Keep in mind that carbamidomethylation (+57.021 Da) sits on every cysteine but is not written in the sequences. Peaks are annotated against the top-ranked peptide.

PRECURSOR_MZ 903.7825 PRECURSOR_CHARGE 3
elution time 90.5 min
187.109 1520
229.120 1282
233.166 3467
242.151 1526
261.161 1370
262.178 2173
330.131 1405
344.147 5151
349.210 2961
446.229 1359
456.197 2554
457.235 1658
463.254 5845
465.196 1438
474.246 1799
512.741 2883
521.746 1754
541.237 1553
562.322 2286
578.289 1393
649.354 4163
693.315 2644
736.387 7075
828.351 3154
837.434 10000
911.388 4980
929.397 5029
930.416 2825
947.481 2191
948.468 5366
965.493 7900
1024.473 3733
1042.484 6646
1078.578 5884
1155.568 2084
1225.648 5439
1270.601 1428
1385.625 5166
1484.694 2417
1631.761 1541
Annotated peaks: no ion series assigned
Peptide: no peptide assigned

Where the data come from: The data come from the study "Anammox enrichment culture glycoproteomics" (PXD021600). The study's record names Candidatus Kuenenia stuttgartensis and Candidatus Brocadia sapporoensis. Sample details: material: enrichment culture biomass. Enzyme used for proteolysis: trypsin. Fragmentation: HCD; instrument: Q Exactive.